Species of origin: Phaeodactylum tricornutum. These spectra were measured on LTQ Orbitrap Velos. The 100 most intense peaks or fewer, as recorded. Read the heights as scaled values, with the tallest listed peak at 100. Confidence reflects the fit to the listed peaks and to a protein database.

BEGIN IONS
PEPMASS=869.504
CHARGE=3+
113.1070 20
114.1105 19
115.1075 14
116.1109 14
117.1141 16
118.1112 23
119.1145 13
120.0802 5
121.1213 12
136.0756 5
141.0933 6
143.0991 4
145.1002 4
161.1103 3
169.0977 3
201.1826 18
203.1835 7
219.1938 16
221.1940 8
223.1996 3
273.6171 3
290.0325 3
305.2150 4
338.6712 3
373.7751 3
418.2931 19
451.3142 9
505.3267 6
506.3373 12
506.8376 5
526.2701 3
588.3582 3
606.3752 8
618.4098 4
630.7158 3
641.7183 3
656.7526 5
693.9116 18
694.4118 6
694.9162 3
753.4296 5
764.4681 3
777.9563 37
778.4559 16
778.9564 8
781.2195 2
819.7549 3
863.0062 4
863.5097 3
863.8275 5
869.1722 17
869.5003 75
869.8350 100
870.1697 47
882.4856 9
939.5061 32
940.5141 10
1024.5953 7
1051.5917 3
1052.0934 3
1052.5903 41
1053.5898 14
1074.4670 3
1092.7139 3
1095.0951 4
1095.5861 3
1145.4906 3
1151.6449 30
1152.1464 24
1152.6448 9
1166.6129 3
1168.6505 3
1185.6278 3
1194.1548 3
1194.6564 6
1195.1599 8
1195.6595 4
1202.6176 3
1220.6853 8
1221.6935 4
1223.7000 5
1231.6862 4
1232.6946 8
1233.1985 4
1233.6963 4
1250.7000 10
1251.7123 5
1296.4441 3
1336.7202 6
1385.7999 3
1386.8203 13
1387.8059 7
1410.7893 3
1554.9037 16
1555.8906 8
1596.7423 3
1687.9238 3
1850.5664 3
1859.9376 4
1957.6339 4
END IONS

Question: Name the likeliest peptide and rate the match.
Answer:
1. [iTRAQ8plex]-LSTFEGIPAPYDK[iTRAQ8plex]QK[iTRAQ8plex] - 99%

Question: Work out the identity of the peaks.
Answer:
m/z 869.8350: precursor+++ iso1
m/z 869.5003: precursor+++
m/z 870.1697: precursor+++ iso2
m/z 1052.5903: b7
m/z 777.9563: y8++
m/z 939.5061: b6
m/z 118.1112: reporter ion
m/z 113.1070: reporter ion
m/z 418.2931: b1
m/z 114.1105: reporter ion
m/z 693.9116: y6++
m/z 778.4559: y8++ iso1
m/z 1554.9037: y8
m/z 117.1141: reporter ion
m/z 1053.5898: b7 iso1
m/z 116.1109: reporter ion
m/z 115.1075: reporter ion
m/z 119.1145: reporter ion
m/z 1386.8203: y6
m/z 121.1213: reporter ion
m/z 506.3373: y3++
m/z 940.5141: b6 iso1
m/z 882.4856: b5
m/z 451.3142: y1
m/z 606.3752: b3
m/z 1220.6853: b9
m/z 1555.8906: y8 iso1
m/z 778.9564: y8++ iso2
m/z 1024.5953: a7
m/z 1387.8059: y6 iso1
m/z 505.3267: b2
m/z 694.4118: y6++ iso1
m/z 863.8275: precursor-NH3+++
m/z 753.4296: b4
m/z 506.8376: y3++ iso1
m/z 136.0756: imm(Y)
m/z 1221.6935: b9 iso1
m/z 305.2150: cleaved tag
m/z 1095.0951: y14++
m/z 863.0062: y10++
m/z 1095.5861: y14++ iso1
m/z 694.9162: y6++ iso2
m/z 1051.5917: y13++
m/z 169.0977: internal PA
m/z 863.5097: y10++ iso1
m/z 1052.0934: y13++ iso1
m/z 588.3582: b3-H2O

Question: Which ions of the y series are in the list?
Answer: y1, y3, y6, y8, y10, y13 and y14.

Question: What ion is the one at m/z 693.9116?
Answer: Ion: y6++. m/z: 693.9116. Corresponds to the last 6 residues (PYDKQK), charge 2+.

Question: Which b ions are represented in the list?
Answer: b1, b2, b3, b4, b5, b6, b7 and b9.